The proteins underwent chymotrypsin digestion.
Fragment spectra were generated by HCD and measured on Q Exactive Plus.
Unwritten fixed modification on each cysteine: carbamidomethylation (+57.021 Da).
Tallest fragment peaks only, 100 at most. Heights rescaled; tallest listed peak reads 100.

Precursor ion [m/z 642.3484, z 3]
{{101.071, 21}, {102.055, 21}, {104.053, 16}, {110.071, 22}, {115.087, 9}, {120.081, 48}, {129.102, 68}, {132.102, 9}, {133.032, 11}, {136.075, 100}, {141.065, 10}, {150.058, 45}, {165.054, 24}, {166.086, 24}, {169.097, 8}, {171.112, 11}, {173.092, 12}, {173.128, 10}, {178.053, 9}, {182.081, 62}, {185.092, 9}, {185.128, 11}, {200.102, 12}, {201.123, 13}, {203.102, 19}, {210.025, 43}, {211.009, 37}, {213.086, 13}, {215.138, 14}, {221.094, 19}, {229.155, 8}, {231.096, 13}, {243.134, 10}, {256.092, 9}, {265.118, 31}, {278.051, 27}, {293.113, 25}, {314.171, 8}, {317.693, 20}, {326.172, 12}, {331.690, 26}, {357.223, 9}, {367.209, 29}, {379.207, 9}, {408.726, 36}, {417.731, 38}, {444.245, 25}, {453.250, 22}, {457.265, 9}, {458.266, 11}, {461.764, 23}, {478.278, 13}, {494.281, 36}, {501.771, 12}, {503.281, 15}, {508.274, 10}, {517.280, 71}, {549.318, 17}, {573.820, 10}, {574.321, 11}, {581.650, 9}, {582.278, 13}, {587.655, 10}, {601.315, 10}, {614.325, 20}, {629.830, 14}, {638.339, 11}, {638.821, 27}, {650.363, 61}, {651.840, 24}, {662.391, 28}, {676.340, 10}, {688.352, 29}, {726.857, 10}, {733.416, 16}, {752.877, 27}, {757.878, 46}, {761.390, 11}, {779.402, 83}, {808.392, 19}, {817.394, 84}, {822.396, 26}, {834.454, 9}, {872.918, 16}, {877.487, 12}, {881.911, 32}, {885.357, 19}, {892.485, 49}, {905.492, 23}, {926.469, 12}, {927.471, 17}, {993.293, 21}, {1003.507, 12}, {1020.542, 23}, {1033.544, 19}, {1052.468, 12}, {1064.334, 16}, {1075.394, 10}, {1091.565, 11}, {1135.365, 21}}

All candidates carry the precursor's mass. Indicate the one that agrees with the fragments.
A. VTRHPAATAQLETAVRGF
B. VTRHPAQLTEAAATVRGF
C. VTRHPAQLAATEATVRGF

Candidate A.

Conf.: high, 99%
Peak identities: 101.07: immonium Q | 102.06: immonium E | 110.07: immonium H | 120.08: immonium F | 166.09: y1 | 173.13: a2 | 201.12: b2 | 331.69: b6++ | 357.22: b3 | 367.21: b7++ | 379.21: y3 | 408.73: b8-H2O++ | 417.73: b8++ | 444.25: b9-H2O++ | 453.25: b9++ | 478.28: y4 | 494.28: b4 | 501.77: y9-H2O++ | 508.27: b10-H2O++ | 517.28: b10++ | 549.32: y5 | 573.82: b11++ | 574.32: b11++ isotope | 629.83: b12-NH3++ | 638.34: b12++ | 650.36: y6 | 733.42: b7 | 761.39: y7-H2O | 779.40: y7 | 834.45: b8 | 892.49: y8 | 905.49: b9 | 1003.51: y9-NH3 | 1020.54: y9 | 1033.54: b10